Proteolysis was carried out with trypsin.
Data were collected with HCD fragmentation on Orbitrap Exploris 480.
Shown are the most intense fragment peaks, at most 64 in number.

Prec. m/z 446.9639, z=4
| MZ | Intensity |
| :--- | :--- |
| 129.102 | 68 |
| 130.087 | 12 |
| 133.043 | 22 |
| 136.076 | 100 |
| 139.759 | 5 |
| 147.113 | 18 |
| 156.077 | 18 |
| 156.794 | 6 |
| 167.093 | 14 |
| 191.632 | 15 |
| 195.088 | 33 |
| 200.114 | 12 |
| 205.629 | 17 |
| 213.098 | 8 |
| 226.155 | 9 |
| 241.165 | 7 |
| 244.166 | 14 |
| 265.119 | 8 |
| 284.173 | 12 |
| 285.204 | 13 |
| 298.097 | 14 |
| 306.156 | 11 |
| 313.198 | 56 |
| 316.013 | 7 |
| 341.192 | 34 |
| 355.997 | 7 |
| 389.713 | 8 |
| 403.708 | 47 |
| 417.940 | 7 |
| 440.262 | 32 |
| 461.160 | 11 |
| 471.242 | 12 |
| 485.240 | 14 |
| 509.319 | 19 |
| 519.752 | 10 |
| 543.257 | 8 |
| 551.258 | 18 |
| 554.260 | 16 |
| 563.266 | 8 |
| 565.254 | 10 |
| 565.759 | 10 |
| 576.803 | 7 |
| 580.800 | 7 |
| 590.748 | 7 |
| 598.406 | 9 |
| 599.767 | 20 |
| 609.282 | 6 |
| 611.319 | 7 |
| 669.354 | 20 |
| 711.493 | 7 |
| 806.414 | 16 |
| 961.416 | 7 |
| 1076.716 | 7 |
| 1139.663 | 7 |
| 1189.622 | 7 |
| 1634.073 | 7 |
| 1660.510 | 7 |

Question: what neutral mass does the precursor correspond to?
The calculation (m/z − 1.00728) × 4 returns 1783.826 Da.

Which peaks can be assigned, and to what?
| m/z | ion |
|---|---|
| 147.113 | y1 |
| 284.173 | y2 |
| 341.192 | y3 |
| 440.262 | y4 |
| 200.114 | b1 |
| 313.198 | b2 |
| 205.629 | b3^2+ |
| 509.319 | b4 |
| 669.354 | b5 |
| 806.414 | b6 |
| 403.708 | b6^2+ |
| 485.240 | b7^2+ |
| 565.254 | b8^2+ |
| 129.102 | y1-H2O |
| 130.087 | y1-NH3 |
| 961.416 | y8-H2O |
| 599.767 | b9-H2O^2+ |
| 285.204 | a2 |
| 167.093 | internal GH-CO |
| 195.088 | internal GH |
| 298.097 | internal C[Carbamidomethyl]H |
| 461.160 | internal C[Carbamidomethyl]HY |
| 133.043 | C(cam) immonium |
| 136.076 | Y immonium |
| 565.759 | b8^2+ isotope |

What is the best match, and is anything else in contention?
[Carbamyl]-RLPVC[Carbamidomethyl]HYC[Carbamidomethyl]SEVGHK [90%]